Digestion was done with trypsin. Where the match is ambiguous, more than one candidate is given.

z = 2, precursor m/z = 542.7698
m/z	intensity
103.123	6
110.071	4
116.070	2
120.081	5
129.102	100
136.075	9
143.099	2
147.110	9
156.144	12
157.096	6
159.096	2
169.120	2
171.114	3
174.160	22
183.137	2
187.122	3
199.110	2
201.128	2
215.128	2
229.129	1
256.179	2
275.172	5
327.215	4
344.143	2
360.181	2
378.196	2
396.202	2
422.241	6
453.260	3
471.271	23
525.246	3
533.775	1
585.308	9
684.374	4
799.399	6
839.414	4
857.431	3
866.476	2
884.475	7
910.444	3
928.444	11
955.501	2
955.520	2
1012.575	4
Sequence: GVEDVYFGAK, confident
Modifications: none | Chemical formula: C50H73N11O16 | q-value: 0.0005
Assignments: [(275.172, "y3 +GAK"), (422.241, "y4 +F"), (585.308, "y5 +Y"), (684.374, "y6 +V"), (799.399, "y7 +D"), (928.444, "y8 +E"), (157.096, "b2 +GV"), (129.102, "a2"), (120.081, "imm. F"), (136.075, "imm. Y")]